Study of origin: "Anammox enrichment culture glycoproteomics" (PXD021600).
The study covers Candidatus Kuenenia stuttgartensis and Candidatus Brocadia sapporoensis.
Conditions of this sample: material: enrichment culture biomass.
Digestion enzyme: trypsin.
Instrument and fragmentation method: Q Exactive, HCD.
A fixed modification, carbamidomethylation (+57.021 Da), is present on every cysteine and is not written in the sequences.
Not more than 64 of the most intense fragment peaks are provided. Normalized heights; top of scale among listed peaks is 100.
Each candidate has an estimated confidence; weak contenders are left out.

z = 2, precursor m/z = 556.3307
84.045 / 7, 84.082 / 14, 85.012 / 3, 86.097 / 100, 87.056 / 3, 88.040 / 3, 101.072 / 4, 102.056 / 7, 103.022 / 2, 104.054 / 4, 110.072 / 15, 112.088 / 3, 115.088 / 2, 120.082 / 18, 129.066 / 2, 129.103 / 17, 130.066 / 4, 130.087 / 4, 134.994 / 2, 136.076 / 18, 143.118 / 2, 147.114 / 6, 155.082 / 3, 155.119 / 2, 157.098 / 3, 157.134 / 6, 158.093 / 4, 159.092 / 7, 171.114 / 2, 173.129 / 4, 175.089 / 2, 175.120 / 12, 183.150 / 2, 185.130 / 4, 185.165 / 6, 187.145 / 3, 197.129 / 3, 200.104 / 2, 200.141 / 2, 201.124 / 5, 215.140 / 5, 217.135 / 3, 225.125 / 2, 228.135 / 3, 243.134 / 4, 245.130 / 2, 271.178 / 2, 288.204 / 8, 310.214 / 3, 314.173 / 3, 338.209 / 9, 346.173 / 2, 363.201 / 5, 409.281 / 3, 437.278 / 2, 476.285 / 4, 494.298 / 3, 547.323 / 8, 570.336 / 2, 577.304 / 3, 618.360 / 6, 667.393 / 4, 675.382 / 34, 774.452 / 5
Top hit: (pyro)-QLLVGAALSTR (fair); or (pyro)-QLIVGAALSTR (speculative)
Mass alone cannot separate the I and L versions.
Measured neutral mass: 1110.647 Da
Ions assigned for the leading candidate: a1 (84.045), imm L/I (86.097), imm Q (101.072), imm R-NH3 (112.088), internal GA (129.066), internal VG-CO (129.103), internal VG (157.098), internal AL-CO (157.134), y1-NH3 (158.093), internal LS-CO (173.129), y1 (175.120), internal AL (185.130), a2 (197.129), internal GAA (200.104), internal LS (201.124), b2 (225.125), internal VGA (228.135), a3 (310.214), b3 (338.209), y3-NH3 (346.173), y3 (363.201), a4 (409.281), b4 (437.278), y4 (476.285), b5 (494.298), y5 (547.323), y6 (618.360), y7 (675.382), y8 (774.452)